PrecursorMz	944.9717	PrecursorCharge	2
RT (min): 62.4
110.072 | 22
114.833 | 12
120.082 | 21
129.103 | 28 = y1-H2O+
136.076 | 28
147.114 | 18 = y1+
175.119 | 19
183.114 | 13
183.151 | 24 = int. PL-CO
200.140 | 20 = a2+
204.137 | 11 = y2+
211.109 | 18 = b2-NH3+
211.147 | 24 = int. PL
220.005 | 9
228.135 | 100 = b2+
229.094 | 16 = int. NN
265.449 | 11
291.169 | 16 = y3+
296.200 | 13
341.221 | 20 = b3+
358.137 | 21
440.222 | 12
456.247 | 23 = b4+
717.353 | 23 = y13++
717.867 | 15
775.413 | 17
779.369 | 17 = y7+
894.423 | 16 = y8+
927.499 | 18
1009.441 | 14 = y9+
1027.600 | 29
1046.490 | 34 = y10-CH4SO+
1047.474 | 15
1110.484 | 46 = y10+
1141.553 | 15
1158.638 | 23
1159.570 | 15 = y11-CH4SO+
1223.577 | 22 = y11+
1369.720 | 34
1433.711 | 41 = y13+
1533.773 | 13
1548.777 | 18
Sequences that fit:
1. LNLDPLLTDDM[Oxidation]NNLSGK - 99%
Mass error: +2.1 ppm
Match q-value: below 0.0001
Protein: Mitochondrial inner membrane m-AAA protease component YTA10 (AFG3, P39925)
Residues whose order the peaks leave open: L1-N2, P5-L6, M11-L14

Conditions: The sample material stems from Saccharomyces cerevisiae. Sample conditions: material: mitochondria; genotype: wild type; method: Orbitrap Exploris 480, DDA positive mode. The sample was digested using trypsin. Peptides were fragmented with HCD.